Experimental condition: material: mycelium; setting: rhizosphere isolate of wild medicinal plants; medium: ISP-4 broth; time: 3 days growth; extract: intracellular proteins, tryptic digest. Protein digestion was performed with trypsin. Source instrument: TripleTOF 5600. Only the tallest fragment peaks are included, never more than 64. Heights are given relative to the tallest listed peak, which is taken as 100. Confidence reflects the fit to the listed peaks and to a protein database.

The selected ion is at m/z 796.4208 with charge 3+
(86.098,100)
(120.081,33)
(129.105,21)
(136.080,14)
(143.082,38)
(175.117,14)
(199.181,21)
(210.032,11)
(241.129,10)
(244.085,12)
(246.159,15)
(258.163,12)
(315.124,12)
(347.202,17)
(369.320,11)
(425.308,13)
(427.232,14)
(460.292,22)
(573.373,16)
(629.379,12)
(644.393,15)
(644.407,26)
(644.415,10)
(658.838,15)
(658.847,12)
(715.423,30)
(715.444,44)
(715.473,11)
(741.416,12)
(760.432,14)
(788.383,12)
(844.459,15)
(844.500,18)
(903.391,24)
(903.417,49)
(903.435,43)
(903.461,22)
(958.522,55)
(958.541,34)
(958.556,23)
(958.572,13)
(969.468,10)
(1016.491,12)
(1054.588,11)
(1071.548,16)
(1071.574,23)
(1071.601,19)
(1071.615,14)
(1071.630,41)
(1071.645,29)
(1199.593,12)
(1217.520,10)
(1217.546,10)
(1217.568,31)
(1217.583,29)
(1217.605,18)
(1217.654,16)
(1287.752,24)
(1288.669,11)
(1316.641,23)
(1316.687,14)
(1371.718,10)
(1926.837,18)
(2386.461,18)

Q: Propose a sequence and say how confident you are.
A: RTPGFTGADLSNVLNEAALLTAR - 99%

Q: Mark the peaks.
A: 86.098 (immonium L/I) | 715.444 (y7) | 903.435 (b9) | 958.541 (y9) | 120.081 (immonium F) | 1217.583 (b12) | 644.407 (y6) | 1071.574 (b21 2+) | 1316.641 (b13) | 460.292 (y4) | 844.500 (y8) | 347.202 (y3) | 573.373 (y5) | 658.838 (b13 2+) | 246.159 (y2) | 175.117 (y1) | 1071.615 (y10) | 1199.593 (b12-H2O) | 1054.588 (y10-NH3) | 1288.669 (a13) | 241.129 (b2-NH3)

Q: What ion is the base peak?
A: The peak at m/z 86.098 is the ion immonium L/I, which here means the immonium ion of leucine or isoleucine.

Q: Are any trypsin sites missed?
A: The missed-cleavage count is 1, with no cut after R1.

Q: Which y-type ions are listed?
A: y1, y2, y3, y4, y5, y6, y7, y8, y9 and y10.